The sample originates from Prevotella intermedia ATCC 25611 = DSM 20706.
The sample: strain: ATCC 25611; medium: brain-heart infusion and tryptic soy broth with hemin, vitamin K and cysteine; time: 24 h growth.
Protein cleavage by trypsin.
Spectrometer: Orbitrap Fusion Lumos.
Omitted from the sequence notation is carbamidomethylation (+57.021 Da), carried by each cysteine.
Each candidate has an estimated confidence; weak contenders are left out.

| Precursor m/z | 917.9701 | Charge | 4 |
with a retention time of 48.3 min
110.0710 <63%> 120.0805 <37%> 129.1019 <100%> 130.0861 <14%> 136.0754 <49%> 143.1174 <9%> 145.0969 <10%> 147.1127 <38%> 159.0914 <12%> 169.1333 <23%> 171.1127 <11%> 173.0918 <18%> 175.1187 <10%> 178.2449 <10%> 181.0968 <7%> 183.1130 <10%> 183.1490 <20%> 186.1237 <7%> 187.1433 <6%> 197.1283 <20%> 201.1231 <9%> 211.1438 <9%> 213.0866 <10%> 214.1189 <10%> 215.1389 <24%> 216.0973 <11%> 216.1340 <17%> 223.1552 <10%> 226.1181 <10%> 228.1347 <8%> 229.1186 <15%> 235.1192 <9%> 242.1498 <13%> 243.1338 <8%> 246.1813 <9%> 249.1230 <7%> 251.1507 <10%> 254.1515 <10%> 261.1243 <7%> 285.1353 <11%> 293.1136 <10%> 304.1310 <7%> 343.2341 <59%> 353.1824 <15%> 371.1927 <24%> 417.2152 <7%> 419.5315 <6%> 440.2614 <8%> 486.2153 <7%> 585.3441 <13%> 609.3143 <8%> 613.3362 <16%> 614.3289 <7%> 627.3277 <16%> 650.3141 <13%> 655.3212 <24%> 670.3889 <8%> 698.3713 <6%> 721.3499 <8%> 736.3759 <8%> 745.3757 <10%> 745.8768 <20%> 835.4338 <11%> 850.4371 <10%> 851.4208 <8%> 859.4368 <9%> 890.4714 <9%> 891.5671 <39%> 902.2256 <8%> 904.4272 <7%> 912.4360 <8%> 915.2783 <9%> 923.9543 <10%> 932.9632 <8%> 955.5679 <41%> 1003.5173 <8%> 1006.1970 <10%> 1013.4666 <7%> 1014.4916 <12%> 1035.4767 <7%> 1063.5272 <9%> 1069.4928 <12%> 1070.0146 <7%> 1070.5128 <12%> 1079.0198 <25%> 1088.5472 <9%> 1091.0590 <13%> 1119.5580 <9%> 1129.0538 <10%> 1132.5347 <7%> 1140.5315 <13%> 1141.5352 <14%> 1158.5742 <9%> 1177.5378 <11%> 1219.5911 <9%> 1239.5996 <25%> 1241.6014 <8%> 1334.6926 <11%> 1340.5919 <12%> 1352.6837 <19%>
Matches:
#1 EIQFHPTTDAVLHIDFYEVNESKPIVM[Oxidation]GVPVK - 99%
Molecular formula: C168H258N40O50S; Precursor mass error: -2.3 ppm; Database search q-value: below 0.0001; From protein: Large ribosomal subunit protein bL25 (rplY, A0A1P8JK08); Order not shown by the fragments: E1-I2, F4-H5, P6-D9, I14-D15, V19-K23, P24-V29
Labelled peaks: 110.07 (immonium H), 120.08 (immonium F), 129.10 (y1-H2O), 130.09 (y1-NH3), 136.08 (immonium Y), 143.12 (internal-AV-CO), 147.11 (y1), 169.13 (internal-VP-CO), 171.11 (internal-AV), 183.15 (internal-PI-CO), 186.12 (internal-VN-CO), 197.13 (internal-VP), 201.12 (internal-ID-CO), 211.14 (internal-PI), 214.12 (internal-VN), 215.14 (a2), 216.13 (internal-SK), 223.16 (internal-LH-CO), 229.12 (internal-ID), 235.12 (internal-HP), 242.15 (internal-IQ), 243.13 (b2), 246.18 (y2), 251.15 (internal-LH), 254.15 (internal-GVP), 285.14 (internal-FH), 293.11 (internal-YE), 304.13 (internal-VM[Oxidation]G), 343.23 (y3), 353.18 (b3-H2O), 371.19 (b3), 417.22 (internal-IVM[Oxidation]G), 613.34 (internal-PIVM[Oxidation]GV), 627.33 (a5), 655.32 (b5), 736.38 (b13-H2O++), 745.38 (b13++), 859.44 (b15++), 891.57 (y9-CH4SO), 923.95 (b16-H2O++), 932.96 (b16++), 955.57 (y9), 1014.49 (b17++), 1069.49 (b9), 1070.01 (b18-H2O++), 1070.51 (b18-NH3++), 1079.02 (b18++), 1140.53 (b10), 1141.54 (b10 isotope), 1239.60 (b11), 1352.68 (b12)